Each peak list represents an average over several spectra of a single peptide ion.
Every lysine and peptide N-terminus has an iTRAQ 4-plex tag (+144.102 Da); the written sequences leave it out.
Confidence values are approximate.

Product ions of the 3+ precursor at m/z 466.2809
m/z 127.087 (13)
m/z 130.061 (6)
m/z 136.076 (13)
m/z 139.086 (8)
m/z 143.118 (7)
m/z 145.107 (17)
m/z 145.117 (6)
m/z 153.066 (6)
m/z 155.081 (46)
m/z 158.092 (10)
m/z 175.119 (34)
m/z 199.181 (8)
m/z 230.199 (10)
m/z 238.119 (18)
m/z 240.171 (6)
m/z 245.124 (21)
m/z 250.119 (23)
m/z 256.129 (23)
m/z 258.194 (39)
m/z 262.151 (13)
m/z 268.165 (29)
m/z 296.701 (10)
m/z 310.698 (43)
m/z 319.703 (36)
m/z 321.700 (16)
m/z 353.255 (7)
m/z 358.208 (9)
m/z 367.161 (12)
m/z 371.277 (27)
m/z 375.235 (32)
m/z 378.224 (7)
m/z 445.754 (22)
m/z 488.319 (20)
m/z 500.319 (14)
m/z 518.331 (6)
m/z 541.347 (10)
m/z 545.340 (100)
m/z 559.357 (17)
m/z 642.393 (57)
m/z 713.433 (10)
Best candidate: LIESPAPGIISR
Match confidence: 0.99
Next best: none close
Modifications: only the fixed ones | Formula: C60[13C]3H109N16[15N]O18 | Source protein: ATP synthase subunit alpha, chloroplastic (atpA, P56757) | Location: 129-140 | Species: Arabidopsis thaliana | Stretches of unproven order: S4-P5
Ion assignments:
m/z 127.087 (13) = PG-CO internal
m/z 130.061 (6) = ?
m/z 136.076 (13) = ?
m/z 139.086 (8) = ?
m/z 143.118 (7) = ?
m/z 145.107 (17) = whole tag
m/z 145.117 (6) = ?
m/z 153.066 (6) = ?
m/z 155.081 (46) = PG internal
m/z 158.092 (10) = y1-NH3
m/z 175.119 (34) = y1
m/z 199.181 (8) = ?
m/z 230.199 (10) = a1
m/z 238.119 (18) = SPA-H2O internal
m/z 240.171 (6) = ?
m/z 245.124 (21) = y2-NH3
m/z 250.119 (23) = ?
m/z 256.129 (23) = SPA internal
m/z 258.194 (39) = b1
m/z 262.151 (13) = y2
m/z 268.165 (29) = PGI internal
m/z 296.701 (10) = ?
m/z 310.698 (43) = ?
m/z 319.703 (36) = ?
m/z 321.700 (16) = y6++
m/z 353.255 (7) = ?
m/z 358.208 (9) = y3-NH3
m/z 367.161 (12) = ?
m/z 371.277 (27) = b2
m/z 375.235 (32) = y3
m/z 378.224 (7) = ?
m/z 445.754 (22) = ?
m/z 488.319 (20) = y4
m/z 500.319 (14) = b3
m/z 518.331 (6) = ?
m/z 541.347 (10) = ?
m/z 545.340 (100) = y5
m/z 559.357 (17) = ?
m/z 642.393 (57) = y6
m/z 713.433 (10) = y7

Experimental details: The origin of the sample is Arabidopsis thaliana. Spectra were acquired by HCD fragmentation.